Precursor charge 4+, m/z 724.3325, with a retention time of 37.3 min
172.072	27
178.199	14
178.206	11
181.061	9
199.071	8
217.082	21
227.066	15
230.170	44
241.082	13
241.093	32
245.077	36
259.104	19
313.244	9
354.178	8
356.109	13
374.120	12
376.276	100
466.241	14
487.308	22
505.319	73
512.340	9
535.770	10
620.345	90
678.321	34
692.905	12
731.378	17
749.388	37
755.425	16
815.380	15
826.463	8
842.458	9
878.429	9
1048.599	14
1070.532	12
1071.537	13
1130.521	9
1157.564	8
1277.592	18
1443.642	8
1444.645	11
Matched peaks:
376.276 → y1 +K[TMT6plex]
505.319 → y2 +E
620.345 → y3 +D
749.388 → y4 +E
878.429 → y5 +E
172.072 → b2 +NG
259.104 → b3 +S
487.308 → y2-18
731.378 → y4-18
241.093 → b3-18
354.178 → b4-18
217.082 → internal ED-28
227.066 → internal ED-18
245.077 → internal ED
356.109 → internal EDE-18
374.120 → internal EDE
512.340 → internal PGK[TMT6plex]
755.425 → internal PGK[TMT6plex]QD
826.463 → internal PGK[TMT6plex]QDA
230.170 → tag ion
Interpretation: NGSLDSPGK[TMT6plex]QDAEDEEDEEDEK[TMT6plex]
Confidence: highly likely, 90%
Precursor error: +0.6 ppm
From protein: Nuclear migration protein nudC (Nudc, O35685)
Species: Mus musculus
Measured neutral mass: 2893.301 Da
Residues the ladder does not order: N1-G2, L4-D17

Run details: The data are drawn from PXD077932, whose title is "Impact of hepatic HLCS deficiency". Organism of origin: Mus musculus. Digested with trypsin. How were the spectra acquired? On Orbitrap Fusion Lumos, using HCD.